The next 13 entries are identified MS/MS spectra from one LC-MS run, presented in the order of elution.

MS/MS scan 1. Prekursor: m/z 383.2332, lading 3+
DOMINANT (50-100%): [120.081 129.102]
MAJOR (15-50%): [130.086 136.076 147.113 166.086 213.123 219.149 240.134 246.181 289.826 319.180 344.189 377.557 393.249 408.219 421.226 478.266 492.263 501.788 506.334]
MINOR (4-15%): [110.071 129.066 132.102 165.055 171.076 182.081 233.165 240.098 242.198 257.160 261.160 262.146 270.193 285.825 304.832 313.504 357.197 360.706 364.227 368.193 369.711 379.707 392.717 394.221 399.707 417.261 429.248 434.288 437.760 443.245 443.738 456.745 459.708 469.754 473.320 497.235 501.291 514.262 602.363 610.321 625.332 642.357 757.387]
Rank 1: KQQEKLFVK (confidence 99%)
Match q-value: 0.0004 | Observed mass: 1146.678 Da | Order not shown by the fragments: K1-Q2, Q3-E4
Peak assignments: y1 147.113; y2 246.181; y3 393.249; y4 506.334; b2 257.160; b4 514.262; b5 642.357; b8^2 501.291; y1-H2O 129.102; y1-NH3 130.086; y8-NH3^2 501.788; b2-NH3 240.134; b2-H2O^2 120.081; b3-NH3 368.193; b4-NH3 497.235; b5-NH3 625.332; b6-NH3^2 369.711; b7-NH3^2 443.245; precursor-NH3^3 377.557

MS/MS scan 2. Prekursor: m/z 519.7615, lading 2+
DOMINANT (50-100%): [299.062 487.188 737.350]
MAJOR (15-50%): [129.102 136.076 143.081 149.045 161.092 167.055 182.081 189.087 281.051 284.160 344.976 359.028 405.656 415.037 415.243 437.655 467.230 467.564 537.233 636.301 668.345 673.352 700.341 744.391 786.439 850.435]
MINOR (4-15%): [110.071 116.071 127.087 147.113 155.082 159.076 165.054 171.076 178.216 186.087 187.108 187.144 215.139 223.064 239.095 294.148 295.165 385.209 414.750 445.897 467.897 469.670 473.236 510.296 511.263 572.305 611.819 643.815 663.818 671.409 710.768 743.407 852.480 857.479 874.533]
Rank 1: STITVDQM(ox)K (confidence 99%)
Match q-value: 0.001 | Observed mass: 1037.508 Da | Order not shown by the fragments: S1-T2, D6-Q7
Peak assignments: y1 147.113; y2 294.148; y4 537.233; y5 636.301; y6 737.350; y7 850.435; b2 189.087; y1-H2O 129.102; y4-CH4SO 473.236; y5-CH4SO 572.305; y6-CH4SO 673.352; y7-CH4SO 786.439; b2-H2O 171.076; b3-H2O 284.160; b4-H2O 385.209; a2 161.092

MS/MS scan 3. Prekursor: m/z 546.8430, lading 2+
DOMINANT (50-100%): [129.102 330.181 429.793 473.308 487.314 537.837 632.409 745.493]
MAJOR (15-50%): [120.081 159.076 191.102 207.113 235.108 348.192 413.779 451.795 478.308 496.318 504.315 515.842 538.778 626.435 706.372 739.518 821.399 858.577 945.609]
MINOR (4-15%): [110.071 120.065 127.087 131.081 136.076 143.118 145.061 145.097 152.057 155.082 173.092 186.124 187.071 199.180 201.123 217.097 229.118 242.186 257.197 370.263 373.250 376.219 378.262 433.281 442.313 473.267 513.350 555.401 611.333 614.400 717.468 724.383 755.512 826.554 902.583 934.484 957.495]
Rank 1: FSLIKKGKAT (confidence 99%)
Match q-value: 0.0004 | Observed mass: 1091.671 Da | Order not shown by the fragments: G7-K8
Peak assignments: y1 120.065; y2 191.102; y4 376.219; y5 504.315; y6 632.409; y7 745.493; y7^2 373.250; y8 858.577; y8^2 429.793; y9 945.609; y9^2 473.308; b2 235.108; b3 348.192; b6 717.468; b8 902.583; b8^2 451.795; b9^2 487.314; y2-H2O 173.092; y6-H2O 614.400; b2-H2O 217.097; b3-H2O 330.181; b9-H2O^2 478.308; a2 207.113; precursor-H2O^2 537.837; int(KG) 186.124; int(SL) 201.123; int(IK) 242.186; int(KK) 257.197; int(KKGK) 442.313; imm F 120.081

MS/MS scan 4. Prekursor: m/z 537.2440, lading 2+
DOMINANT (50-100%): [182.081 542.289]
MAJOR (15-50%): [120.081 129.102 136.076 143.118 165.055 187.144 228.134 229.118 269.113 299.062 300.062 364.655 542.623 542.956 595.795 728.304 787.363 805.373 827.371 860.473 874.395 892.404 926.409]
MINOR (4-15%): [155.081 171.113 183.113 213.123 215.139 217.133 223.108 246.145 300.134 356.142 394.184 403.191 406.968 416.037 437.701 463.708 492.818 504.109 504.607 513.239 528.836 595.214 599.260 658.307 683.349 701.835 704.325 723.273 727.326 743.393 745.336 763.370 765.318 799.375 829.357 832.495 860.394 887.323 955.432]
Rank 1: FPKESDTSY (confidence 99%)
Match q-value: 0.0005 | Observed mass: 1072.473 Da | Order not shown by the fragments: K3-D6
Peak assignments: y1 182.081; y2 269.113; y7 829.357; y8 926.409; y8^2 463.708; b6 704.325; b7 805.373; b7^2 403.191; b8 892.404; b7-H2O 787.363; b7-H2O^2 394.184; b8-H2O 874.395; b8-H2O^2 437.701; a2 217.133; int(PKESDT) 658.307; imm F 120.081; imm Y 136.076

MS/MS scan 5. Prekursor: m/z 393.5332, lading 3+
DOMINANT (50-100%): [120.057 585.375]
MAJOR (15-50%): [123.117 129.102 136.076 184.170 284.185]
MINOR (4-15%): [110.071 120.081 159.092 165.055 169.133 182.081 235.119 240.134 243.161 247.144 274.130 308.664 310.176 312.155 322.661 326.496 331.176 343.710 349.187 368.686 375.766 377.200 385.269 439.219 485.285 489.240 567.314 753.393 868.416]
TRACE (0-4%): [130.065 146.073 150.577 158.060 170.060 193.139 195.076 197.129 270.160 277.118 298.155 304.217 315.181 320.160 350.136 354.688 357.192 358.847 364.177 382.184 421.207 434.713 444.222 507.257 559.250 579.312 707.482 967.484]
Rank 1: NPVDWKEKY (confidence 99%)
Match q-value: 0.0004 | Observed mass: 1177.578 Da | Order not shown by the fragments: N1-P2
Peak assignments: y1 182.081; y2 310.176; y3 439.219; y4 567.314; y5 753.393; y5^2 377.200; y6 868.416; y6^2 434.713; y7 967.484; y3-H2O 421.207; y5-NH3^2 368.686; b2-NH3 195.076; imm Y 136.076; imm W 159.092

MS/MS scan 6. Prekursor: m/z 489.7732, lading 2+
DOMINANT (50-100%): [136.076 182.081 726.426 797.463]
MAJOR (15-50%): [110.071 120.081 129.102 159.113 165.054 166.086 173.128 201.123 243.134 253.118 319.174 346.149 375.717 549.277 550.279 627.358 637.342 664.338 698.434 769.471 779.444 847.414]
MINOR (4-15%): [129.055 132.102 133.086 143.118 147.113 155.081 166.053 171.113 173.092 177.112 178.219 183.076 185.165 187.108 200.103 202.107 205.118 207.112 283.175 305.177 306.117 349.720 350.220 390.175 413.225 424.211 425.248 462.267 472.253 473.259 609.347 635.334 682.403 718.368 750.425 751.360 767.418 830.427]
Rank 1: AQGRLTVAY (confidence 99%)
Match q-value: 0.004 | Observed mass: 977.532 Da | Order not shown by the fragments: A1-Q2, G3-R4, L5-T6
Peak assignments: y1 182.081; y2 253.118; y7 779.444; b2 200.103; b4 413.225; b6 627.358; b7 726.426; b8 797.463; b2-NH3 183.076; b6-H2O 609.347; b6-H2O^2 305.177; a7 698.434; a8 769.471; imm Y 136.076

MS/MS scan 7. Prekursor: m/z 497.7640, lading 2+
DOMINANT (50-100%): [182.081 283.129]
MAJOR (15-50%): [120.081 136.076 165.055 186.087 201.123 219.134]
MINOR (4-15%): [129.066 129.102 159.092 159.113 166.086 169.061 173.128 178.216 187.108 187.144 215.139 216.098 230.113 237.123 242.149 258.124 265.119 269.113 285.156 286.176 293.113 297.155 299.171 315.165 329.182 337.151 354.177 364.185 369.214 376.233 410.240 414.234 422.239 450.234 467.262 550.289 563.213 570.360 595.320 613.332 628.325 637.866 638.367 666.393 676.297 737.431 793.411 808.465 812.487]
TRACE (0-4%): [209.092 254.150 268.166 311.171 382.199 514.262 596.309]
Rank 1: GQIQSVVTY (confidence 99%)
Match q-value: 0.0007 | Observed mass: 993.513 Da | Order not shown by the fragments: G1-Q2, Q4-S5
Peak assignments: y1 182.081; y2 283.129; y3 382.199; b2 186.087; b3 299.171; b5 514.262; b6 613.332; y2-H2O 265.119; y3-H2O 364.185; y5-H2O 550.289; b2-NH3 169.061; b6-H2O 595.320; b6-NH3 596.309; int(SV-CO) 159.113; int(VT-CO) 173.128; int(SV) 187.108; int(VT) 201.123; int(QS) 216.098; int(QI) 242.149; int(SVV-H2O) 268.166; int(SVV) 286.176; int(QSV-H2O) 297.155; int(IQS-H2O) 311.171; int(QSV) 315.165; int(IQS) 329.182; int(QSVV) 414.234; imm Y 136.076

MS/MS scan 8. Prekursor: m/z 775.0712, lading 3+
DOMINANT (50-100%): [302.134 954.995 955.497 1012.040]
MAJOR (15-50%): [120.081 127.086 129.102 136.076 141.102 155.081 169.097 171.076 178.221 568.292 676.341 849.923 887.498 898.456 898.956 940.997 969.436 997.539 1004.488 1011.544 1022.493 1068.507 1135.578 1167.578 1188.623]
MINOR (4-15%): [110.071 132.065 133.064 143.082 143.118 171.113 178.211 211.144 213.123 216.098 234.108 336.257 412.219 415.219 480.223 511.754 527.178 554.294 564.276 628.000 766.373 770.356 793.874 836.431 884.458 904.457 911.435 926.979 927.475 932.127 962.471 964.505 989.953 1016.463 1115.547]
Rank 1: IGENVDEKHLPTLDHPIIPAD (confidence 90%)
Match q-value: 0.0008 | Observed mass: 2322.192 Da | Order not shown by the fragments: I1-G2, E3-N4, V5-H9, P11-H15, P19-D21
Peak assignments: y3 302.134; y4 415.219; y11 1188.623; y17^2 955.497; b2 171.113; b9 1022.493; b9^2 511.754; b10 1135.578; b10^2 568.292; b15^2 849.923; b16^2 898.456; b17^2 954.995; b18^2 1011.544; b9-H2O 1004.488; a2 143.118; int(PTLDH) 564.276; imm H 110.071; b16^2 iso1 898.956; b18^2 iso1 1012.040

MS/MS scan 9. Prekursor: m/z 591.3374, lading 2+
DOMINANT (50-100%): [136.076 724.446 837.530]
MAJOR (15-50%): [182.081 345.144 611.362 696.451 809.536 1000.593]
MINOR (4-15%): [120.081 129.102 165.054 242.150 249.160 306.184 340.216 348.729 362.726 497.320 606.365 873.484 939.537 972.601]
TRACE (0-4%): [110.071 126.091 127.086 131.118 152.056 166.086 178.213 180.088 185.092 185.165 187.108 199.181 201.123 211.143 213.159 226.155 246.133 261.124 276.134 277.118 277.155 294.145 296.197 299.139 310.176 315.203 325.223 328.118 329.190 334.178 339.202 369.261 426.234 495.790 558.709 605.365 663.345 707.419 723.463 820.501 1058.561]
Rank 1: RVIQNIIYY (confidence 99%)
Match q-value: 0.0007 | Observed mass: 1180.660 Da | Order not shown by the fragments: R1-I3
Peak assignments: y1 182.081; y2 345.144; b3 369.261; b4 497.320; b4^2 249.160; b5 611.362; b5^2 306.184; b6 724.446; b6^2 362.726; b7 837.530; b8 1000.593; b6-NH3 707.419; b7-NH3 820.501; a6 696.451; a7 809.536; a8 972.601; int(VI-CO) 185.165; int(VI) 213.159; int(IQ) 242.150; int(IY) 277.155; imm Y 136.076

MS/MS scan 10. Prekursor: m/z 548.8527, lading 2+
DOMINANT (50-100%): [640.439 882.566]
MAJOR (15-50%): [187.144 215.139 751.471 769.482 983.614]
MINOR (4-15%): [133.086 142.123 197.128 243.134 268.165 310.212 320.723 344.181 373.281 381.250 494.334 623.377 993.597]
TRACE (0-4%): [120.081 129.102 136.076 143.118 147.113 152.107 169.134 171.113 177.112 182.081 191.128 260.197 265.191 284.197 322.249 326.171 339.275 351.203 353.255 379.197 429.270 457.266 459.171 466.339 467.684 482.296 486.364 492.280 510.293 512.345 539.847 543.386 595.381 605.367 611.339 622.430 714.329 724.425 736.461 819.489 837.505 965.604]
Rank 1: ITIEPGLLLK (confidence 99%)
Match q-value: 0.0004 | Observed mass: 1095.691 Da | Order not shown by the fragments: none
Peak assignments: y1 147.113; y2 260.197; y3 373.281; y4 486.364; y5 543.386; y6 640.439; y6^2 320.723; y7 769.482; y8 882.566; y9 983.614; b2 215.139; b4 457.266; b6 611.339; b7 724.425; b8 837.505; y1-H2O 129.102; y7-H2O 751.471; y9-H2O 965.604; b2-H2O 197.128; b3-H2O 310.212; a2 187.144; a4 429.270; precursor-H2O^2 539.847; int(GL-CO) 143.118; int(GL) 171.113; int(IE) 243.134; int(PGL) 268.165; int(GLL) 284.197; int(TIE-H2O) 326.171; int(TIE) 344.181; int(PGLL) 381.250; int(PGLLL) 494.334

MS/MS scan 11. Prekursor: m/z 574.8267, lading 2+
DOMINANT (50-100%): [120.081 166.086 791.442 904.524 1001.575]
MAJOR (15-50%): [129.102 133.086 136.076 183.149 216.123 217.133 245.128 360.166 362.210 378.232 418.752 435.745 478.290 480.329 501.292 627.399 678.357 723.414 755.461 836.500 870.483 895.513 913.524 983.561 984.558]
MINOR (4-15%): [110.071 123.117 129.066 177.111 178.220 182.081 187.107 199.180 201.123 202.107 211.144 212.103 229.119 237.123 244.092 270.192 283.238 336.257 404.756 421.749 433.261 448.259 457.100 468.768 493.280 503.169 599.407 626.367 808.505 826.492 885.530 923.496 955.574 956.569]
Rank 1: FPIIRDQIF (confidence 95%)
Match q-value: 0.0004 | Observed mass: 1147.639 Da | Order not shown by the fragments: D6-Q7
Peak assignments: y1 166.086; y5 678.357; y6 791.442; y7 904.524; y8 1001.575; y8^2 501.292; b2 245.128; b5 627.399; b7 870.483; b7^2 435.745; b8 983.561; y8-NH3 984.558; a2 217.133; a5 599.407; a8 955.574; int(PI-CO) 183.149; int(PI) 211.144; int(DQ) 244.092; int(PIIRDQ) 723.414; imm F 120.081; a8 iso1 956.569
Probably co-isolated: RLPLFQASAF (2+, m/z 575.32): y2 237.123; b2 270.192; b4 480.329; b6 755.461; b7 826.492; b8 913.524

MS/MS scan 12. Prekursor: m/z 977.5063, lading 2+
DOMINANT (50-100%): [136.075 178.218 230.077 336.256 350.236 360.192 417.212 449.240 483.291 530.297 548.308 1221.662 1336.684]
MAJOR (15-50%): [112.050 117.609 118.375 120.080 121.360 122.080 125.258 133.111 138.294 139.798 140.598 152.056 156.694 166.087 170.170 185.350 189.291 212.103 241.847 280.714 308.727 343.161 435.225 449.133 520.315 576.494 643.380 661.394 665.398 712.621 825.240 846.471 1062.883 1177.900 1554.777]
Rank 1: NDLPALERALQDPNVAAF (confidence 90%)
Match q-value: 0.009 | Observed mass: 1952.998 Da | Order not shown by the fragments: N1-D2, P4-Q11, P13-A17
Peak assignments: y1 166.087; b2 230.077; b3 343.161; b11 1221.662; b12 1336.684; imm F 120.080

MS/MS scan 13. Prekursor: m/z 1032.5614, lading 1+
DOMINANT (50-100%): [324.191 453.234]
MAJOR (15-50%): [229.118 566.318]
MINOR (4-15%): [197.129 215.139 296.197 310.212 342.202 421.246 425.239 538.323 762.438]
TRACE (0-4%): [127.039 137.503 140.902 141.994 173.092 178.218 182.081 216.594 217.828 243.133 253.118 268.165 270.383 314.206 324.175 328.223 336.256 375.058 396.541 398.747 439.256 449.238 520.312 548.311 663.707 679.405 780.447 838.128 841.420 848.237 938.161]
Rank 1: (pyro)-QIVEILTAY (confidence 99%)
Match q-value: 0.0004 | Observed mass: 1031.554 Da | Order not shown by the fragments: Q1-V3
Peak assignments: y1 182.081; y2 253.118; b3 324.191; b4 453.234; b5 566.318; b6 679.405; b7 780.447; y4-H2O 449.238; b5-H2O 548.311; b7-H2O 762.438; a2 197.129; a3 296.197; a4 425.239; a5 538.323; int(TA) 173.092; int(LT) 215.139; int(VE) 229.118; int(EI) 243.133; int(ILT-H2O) 310.212; int(ILT) 328.223; int(IVE) 342.202

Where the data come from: The specimen is from Homo sapiens. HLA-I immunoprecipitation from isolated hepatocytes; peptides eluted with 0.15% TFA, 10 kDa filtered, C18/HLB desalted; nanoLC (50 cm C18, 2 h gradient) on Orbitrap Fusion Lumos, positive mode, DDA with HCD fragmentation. Sample conditions: extract: HLA-I bound peptides (immunoprecipitation). Digestion protocol: none (no protease). Instrument: Orbitrap Fusion Lumos (fragmentation by HCD).